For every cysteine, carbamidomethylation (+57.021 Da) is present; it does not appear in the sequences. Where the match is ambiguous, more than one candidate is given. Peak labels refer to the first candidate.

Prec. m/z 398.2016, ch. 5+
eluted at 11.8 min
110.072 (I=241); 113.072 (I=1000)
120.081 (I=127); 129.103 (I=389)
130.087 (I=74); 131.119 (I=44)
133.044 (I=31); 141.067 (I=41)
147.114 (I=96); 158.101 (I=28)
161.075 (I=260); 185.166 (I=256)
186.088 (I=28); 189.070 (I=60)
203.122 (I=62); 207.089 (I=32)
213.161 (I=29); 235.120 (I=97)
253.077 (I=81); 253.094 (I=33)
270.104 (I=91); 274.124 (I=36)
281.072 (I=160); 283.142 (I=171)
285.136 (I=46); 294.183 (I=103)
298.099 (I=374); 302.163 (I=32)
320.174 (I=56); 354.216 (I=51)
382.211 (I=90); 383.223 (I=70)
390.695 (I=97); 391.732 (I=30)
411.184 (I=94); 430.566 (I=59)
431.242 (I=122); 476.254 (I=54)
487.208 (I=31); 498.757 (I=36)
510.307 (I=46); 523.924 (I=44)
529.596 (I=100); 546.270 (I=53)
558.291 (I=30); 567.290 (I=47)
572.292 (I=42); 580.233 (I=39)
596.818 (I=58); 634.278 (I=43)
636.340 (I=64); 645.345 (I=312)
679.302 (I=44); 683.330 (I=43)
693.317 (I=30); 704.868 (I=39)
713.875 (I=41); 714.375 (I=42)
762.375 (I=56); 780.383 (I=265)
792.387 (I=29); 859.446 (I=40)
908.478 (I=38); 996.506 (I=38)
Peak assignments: [(110.072, "imm(H)"), (120.081, "imm(F)"), (129.103, "y1-H2O"), (130.087, "y1-NH3"), (133.044, "imm(C(cam))"), (147.114, "y1"), (161.075, "a2"), (189.070, "b2"), (283.142, "int. PGQ"), (294.183, "y2"), (382.211, "int. PGQV"), (390.695, "y6^2+"), (411.184, "int. ICH"), (430.566, "y11^3+"), (431.242, "y3"), (476.254, "y12^3+"), (487.208, "int. PHDH"), (510.307, "int. PGQVK"), (529.596, "y13^3+"), (546.270, "y4"), (567.290, "y14^3+"), (596.818, "y10^2+"), (634.278, "int. PHDHF"), (636.340, "y11-H2O^2+"), (645.345, "y11^2+"), (683.330, "y5"), (704.868, "y12-H2O^2+"), (713.875, "y12^2+"), (714.375, "y12^2+ iso1"), (762.375, "y6-H2O"), (780.383, "y6"), (908.478, "y7")]
Peptide: GMVICHPGQVKPHDHFK [firm, 99%]
PTMs: only the fixed ones
Bond coverage: 13 of 16
Observed mass: 1985.972 Da

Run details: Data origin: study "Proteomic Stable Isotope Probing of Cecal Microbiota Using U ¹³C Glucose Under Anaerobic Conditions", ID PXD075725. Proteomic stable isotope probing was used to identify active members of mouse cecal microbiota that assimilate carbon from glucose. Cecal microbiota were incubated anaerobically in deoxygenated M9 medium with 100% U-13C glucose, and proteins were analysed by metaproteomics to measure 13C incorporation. Conditions of this sample: organism: mouse cecal microbiota; treatment: 100% U-13C glucose labelling; medium: deoxygenated M9 medium with 0.3 g/L sodium thioglycolate; setting: anaerobic incubation. Peptides were produced with trypsin as the protease. Instrument: Orbitrap Fusion Lumos; fragmentation: HCD.